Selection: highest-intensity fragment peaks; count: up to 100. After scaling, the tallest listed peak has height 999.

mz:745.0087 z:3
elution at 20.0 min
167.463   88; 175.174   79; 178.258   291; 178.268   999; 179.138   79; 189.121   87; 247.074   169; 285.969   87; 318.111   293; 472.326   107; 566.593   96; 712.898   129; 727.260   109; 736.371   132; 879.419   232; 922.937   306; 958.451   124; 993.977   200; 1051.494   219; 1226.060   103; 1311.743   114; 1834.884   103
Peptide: MDAASSGEGRPVSGHTDTTASAK
Assignment confidence: 60%
Measured neutral mass: 2232.004 Da
Matched peaks:
b2+	247.074
b3+	318.111
y18++	879.419
y19++	922.937
y20++	958.451
y21++	993.977
y22++	1051.494

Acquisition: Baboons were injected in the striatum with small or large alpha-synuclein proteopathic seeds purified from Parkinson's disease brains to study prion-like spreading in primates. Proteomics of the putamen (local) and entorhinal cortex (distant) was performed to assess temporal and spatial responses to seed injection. Conditions of this sample: organism: Papio (baboon). The digestion used trypsin. These are HCD spectra acquired on Orbitrap Fusion Lumos.